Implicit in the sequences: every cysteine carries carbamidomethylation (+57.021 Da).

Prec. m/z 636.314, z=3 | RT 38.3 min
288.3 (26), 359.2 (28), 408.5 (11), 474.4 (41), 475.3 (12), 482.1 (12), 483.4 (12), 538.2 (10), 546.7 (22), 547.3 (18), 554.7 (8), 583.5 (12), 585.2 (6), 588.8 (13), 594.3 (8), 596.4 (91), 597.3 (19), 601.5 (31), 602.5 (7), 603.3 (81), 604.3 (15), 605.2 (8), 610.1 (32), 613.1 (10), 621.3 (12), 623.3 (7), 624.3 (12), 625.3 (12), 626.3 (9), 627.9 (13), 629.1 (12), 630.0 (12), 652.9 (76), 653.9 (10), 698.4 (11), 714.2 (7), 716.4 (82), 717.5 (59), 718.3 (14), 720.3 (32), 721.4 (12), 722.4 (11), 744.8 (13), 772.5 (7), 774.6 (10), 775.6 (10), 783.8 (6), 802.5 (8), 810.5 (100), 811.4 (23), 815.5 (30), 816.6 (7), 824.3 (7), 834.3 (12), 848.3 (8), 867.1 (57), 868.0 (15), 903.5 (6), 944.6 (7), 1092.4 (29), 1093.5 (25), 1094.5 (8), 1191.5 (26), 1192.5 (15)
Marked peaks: {"288.3": "y2", "359.2": "y3", "474.4": "y4", "475.3": "y4 iso1", "482.1": "b8 2+", "546.7": "b9 2+", "594.3": "y10 2+", "596.4": "b10 2+", "603.3": "y5", "604.3": "y5 iso1", "652.9": "b11 2+", "698.4": "y6-H2O", "716.4": "y6", "720.3": "b6", "721.4": "b6 iso1", "810.5": "b14 2+", "815.5": "y7", "816.6": "y7 iso1", "834.3": "b7", "867.1": "b15 2+", "944.6": "y8", "1092.4": "b9", "1093.5": "b9 iso1", "1191.5": "b10", "1192.5": "b10 iso1"}
Best hit: ICAFDINEEVLEDALR (99%)
Modified residues: only the fixed ones | Chemical formula: C82H131N21O29S | Theoretical neutral mass: 1905.9142 Da | Cleavages seen: 10 of 15 | Observed mass: 1905.920 Da | Order not fixed by the main ion series: I1-I6

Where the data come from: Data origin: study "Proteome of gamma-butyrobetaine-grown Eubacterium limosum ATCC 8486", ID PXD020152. Species: Eubacterium limosum. The sample: strain: ATCC 8486; genome: CP019962.1; material: cells; treatment: gamma-butyrobetaine as growth substrate; dose: 50 mM; medium: defined anaerobic low salt medium. Peptides were generated by digestion with trypsin. Run on Orbitrap Fusion. Low-resolution MS/MS; allow 0.5 m/z on fragment masses.